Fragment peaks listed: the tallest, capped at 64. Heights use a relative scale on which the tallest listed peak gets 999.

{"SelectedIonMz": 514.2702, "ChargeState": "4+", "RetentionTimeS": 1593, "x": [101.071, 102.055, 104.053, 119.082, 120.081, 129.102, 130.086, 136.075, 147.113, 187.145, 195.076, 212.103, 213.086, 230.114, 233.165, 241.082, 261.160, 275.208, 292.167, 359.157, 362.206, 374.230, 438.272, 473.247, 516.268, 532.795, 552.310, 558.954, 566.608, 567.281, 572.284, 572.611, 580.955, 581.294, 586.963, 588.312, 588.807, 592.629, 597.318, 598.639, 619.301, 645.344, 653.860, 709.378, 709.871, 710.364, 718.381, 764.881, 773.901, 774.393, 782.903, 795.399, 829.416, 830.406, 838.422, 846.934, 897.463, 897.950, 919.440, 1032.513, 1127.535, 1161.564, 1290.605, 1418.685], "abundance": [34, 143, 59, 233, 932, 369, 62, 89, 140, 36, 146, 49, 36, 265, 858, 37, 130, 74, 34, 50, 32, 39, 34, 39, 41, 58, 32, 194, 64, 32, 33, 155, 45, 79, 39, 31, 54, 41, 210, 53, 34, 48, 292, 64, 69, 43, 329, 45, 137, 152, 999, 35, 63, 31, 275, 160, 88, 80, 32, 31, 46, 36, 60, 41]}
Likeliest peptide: FITQEEIERINENYKK
Confidence in the match: very strong, 99%
Modifications: none
Error: +1.8 ppm
Matched intensity: 77%
Cleavages seen: 12 of 15
From protein: beta-N-acetylhexosaminidase (Amuc_1032, B2UQX3)
Organism: Akkermansia muciniphila
Precursor neutral mass: 2053.052 Da
Order not shown by the fragments: F1-I2, R9-I10, N11-E12
Fragment ions: 101.071 Q immonium, 102.055 E immonium, 120.081 F immonium, 129.102 y1-H2O, 130.086 y1-NH3, 136.075 Y immonium, 147.113 y1, 212.103 int. TQ-H2O, 230.114 int. TQ, 233.165 a2, 261.160 b2, 275.208 y2, 292.167 int. YK, 359.157 int. TQE, 362.206 b3, 438.272 y3, 532.795 y8^2, 552.310 y4, 588.312 y9-H2O^2, 588.807 y9-NH3^2, 597.318 y9^2, 598.639 y14^3, 645.344 y10-NH3^2, 653.860 y10^2, 709.378 y11-H2O^2, 709.871 y11-NH3^2, 718.381 y11^2, 773.901 y12-H2O^2, 774.393 y12-NH3^2, 782.903 y12^2, 795.399 y6, 838.422 y13-NH3^2, 846.934 y13^2, 897.463 y14^2

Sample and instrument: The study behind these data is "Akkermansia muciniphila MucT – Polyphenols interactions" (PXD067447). Derived from Akkermansia muciniphila ATCC BAA-835. Recorded for this sample: strain: MucT (ATCC BAA-835); material: cells; medium: basal medium; treatment: vehicle control; time: 21 h. Digested with trypsin. Instrument used: Orbitrap Exploris 480. Fragmentation used: HCD.